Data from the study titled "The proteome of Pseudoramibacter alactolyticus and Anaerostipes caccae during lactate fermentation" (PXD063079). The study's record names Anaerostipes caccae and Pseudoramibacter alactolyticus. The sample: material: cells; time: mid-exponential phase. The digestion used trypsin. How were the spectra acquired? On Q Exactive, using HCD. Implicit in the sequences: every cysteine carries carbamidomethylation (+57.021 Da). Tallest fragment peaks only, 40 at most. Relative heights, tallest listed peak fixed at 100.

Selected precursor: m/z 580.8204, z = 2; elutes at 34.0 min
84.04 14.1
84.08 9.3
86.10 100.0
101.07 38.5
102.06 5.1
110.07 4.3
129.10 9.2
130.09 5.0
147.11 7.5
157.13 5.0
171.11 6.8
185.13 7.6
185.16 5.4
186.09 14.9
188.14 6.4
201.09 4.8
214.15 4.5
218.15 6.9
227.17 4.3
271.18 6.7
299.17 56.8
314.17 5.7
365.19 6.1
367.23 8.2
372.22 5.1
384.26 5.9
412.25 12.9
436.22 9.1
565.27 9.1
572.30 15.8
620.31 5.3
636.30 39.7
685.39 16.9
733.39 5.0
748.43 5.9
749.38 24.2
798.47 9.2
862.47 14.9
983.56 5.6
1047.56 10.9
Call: IGQLIAEAM(ox)AK, 0.99
PTMs: oxidation on M9
Monoisotopic mass: 1159.6271 Da
Share of listed intensity explained: 92%
Bond coverage: 10 of 10
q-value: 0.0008
Protein match: Chaperonin GroEL (groL, E6MF26)
Residues: 156-166
Assignments:
84.04 14.1 immonium E-H2O
84.08 9.3 immonium K-NH3
86.10 100.0 immonium L/I
101.07 38.5 immonium Q
102.06 5.1 immonium E
110.07 4.3 ?
129.10 9.2 y1-H2O
130.09 5.0 y1-NH3
147.11 7.5 y1
157.13 5.0 internal-IA-CO
171.11 6.8 b2
185.13 7.6 internal-IA
185.16 5.4 ?
186.09 14.9 internal-GQ
188.14 6.4 ?
201.09 4.8 internal-AE
214.15 4.5 ?
218.15 6.9 y2
227.17 4.3 internal-LI
271.18 6.7 a3
299.17 56.8 b3
314.17 5.7 internal-IAE
365.19 6.1 y3
367.23 8.2 ?
372.22 5.1 y4-CH4SO
384.26 5.9 a4
412.25 12.9 b4
436.22 9.1 y4
565.27 9.1 y5
572.30 15.8 parent-NH3++
620.31 5.3 ?
636.30 39.7 y6
685.39 16.9 y7-CH4SO
733.39 5.0 ?
748.43 5.9 ?
749.38 24.2 y7
798.47 9.2 y8-CH4SO
862.47 14.9 y8
983.56 5.6 y10-CH4SO
1047.56 10.9 y10